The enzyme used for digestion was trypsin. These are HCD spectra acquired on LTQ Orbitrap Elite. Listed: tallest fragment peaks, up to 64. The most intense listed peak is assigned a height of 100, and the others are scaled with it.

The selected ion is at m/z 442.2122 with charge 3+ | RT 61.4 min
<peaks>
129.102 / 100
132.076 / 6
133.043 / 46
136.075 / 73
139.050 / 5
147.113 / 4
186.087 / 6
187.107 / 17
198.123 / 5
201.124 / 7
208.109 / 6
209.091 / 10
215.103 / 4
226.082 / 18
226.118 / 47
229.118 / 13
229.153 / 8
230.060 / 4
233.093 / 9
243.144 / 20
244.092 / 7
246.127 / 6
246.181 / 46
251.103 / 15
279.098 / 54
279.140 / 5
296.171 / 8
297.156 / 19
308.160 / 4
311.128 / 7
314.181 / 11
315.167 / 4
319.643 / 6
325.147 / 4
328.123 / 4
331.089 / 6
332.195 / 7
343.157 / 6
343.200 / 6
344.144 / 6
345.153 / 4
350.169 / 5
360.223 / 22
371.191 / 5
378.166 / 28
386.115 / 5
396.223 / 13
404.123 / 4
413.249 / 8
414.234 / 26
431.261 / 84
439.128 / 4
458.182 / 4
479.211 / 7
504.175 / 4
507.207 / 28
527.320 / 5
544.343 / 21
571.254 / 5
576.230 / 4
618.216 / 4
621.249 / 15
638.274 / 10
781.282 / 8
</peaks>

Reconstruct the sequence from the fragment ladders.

Precursor record: m/z 442.2122 | charge 3+ | neutral mass 1323.615 Da.

Reading the y ions from the C-terminus, with water plus a proton (19.018) as the start:
y2 246.181: +227.163 = perhaps K + V (order unknown)
y3 360.223: +114.042 = N
y4 431.261: +71.038 = A
y5 544.343: +113.082 = L/I
MH+ - last y ion: 780.28 = a gap that this step does not resolve

Reading from the N-terminal end, the b series starts at a proton (1.007):
b2 279.098: +278.091 = perhaps D + Y, or F + M, or M + M(+15.99) (order unknown)
b3 378.166: +99.068 = V
b4 507.207: +129.041 = E
b5 621.249: +114.042 = N
b6 781.282: +160.033 = C(+57.02)

Combined: {278.091}VENC[Carbamidomethyl]LAN{227.163}. These steps give only the mass of each gap. I and L are not distinguished.

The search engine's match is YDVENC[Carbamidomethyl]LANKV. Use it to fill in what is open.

- YD: calculated 278.090, observed 278.091
- KV: calculated 227.163, observed 227.163
Peptide mass: 1323.613 Da (calculated).

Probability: 99%
Matched peaks: 246.181 y2; 360.223 y3; 431.261 y4; 544.343 y5; 279.098 b2; 378.166 b3; 507.207 b4; 621.249 b5; 781.282 b6; 229.153 y2-NH3; 343.200 y3-NH3; 413.249 y4-H2O; 414.234 y4-NH3; 527.320 y5-NH3; 251.103 a2; 350.169 a3; 479.211 a4; 186.087 internal AN; 187.107 internal DV-CO; 201.124 internal VE-CO; 215.103 internal DV; 226.082 internal EN-H2O; 229.118 internal VE; 243.144 internal NK; 244.092 internal EN; 314.181 internal ANK; 344.144 internal DVE; 404.123 internal ENC[Carbamidomethyl]; 133.043 Imm-C(cam); 136.075 Imm-Y